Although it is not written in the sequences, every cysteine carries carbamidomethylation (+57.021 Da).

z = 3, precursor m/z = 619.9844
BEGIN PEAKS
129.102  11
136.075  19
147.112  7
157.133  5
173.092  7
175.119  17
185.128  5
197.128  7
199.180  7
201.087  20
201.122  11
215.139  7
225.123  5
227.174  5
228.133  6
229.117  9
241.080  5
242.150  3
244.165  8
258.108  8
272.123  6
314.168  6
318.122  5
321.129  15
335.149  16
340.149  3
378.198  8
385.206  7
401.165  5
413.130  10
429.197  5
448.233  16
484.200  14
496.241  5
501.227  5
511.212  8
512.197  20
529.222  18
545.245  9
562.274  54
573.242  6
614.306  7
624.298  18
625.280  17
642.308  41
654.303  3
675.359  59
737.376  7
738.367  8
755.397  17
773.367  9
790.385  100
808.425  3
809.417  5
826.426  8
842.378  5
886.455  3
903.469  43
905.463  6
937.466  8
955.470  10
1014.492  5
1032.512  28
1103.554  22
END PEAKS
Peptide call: QEDGVLIAEIDLNLCR
Confidence: almost certain
PTMs: only the fixed ones; Theoretical neutral mass: 1856.9302 Da; Matched intensity: 82%; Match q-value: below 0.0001; Source protein: Beta-ureidopropionase (100114526, A0A7M7G229); Taxon: Nasonia vitripennis; Observed mass: 1856.931 Da; Residues whose order the peaks leave open: Q1-E2, D3-V5
Peak annotations:
BEGIN PEAKS
129.102  11 (none)
136.075  19 (none)
147.112  7 (none)
157.133  5 (int(IA-CO))
173.092  7 (int(AE-CO))
175.119  17 (y1)
185.128  5 (int(IA))
197.128  7 (none)
199.180  7 (int(LI-CO))
201.087  20 (int(AE))
201.122  11 (int(ID-CO))
215.139  7 (none)
225.123  5 (none)
227.174  5 (int(LI))
228.133  6 (int(LN))
229.117  9 (int(ID))
241.080  5 (b2-NH3)
242.150  3 (none)
244.165  8 (none)
258.108  8 (b2)
272.123  6 (int(DGV))
314.168  6 (int(IAE))
318.122  5 (y2-NH3)
321.129  15 (none)
335.149  16 (y2)
340.149  3 (none)
378.198  8 (none)
385.206  7 (int(DGVL))
401.165  5 (int(EDGV))
413.130  10 (b4-NH3)
429.197  5 (int(AEID))
448.233  16 (y3)
484.200  14 (none)
496.241  5 (none)
501.227  5 (a5)
511.212  8 (b5-H2O)
512.197  20 (b5-NH3)
529.222  18 (b5)
545.245  9 (y4-NH3)
562.274  54 (y4)
573.242  6 (none)
614.306  7 (p-NH3^3+)
624.298  18 (b6-H2O)
625.280  17 (b6-NH3)
642.308  41 (b6)
654.303  3 (none)
675.359  59 (y5)
737.376  7 (b7-H2O)
738.367  8 (b7-NH3)
755.397  17 (b7)
773.367  9 (none)
790.385  100 (y6)
808.425  3 (b8-H2O)
809.417  5 (none)
826.426  8 (b8)
842.378  5 (none)
886.455  3 (none)
903.469  43 (y7)
905.463  6 (none)
937.466  8 (b9-H2O)
955.470  10 (b9)
1014.492  5 (none)
1032.512  28 (y8)
1103.554  22 (y9)
END PEAKS

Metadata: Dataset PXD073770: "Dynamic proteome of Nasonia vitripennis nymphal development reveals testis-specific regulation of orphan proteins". Sampled organism(s): Nasonia vitripennis. Proteins were digested with trypsin. Acquired on Q Exactive HF.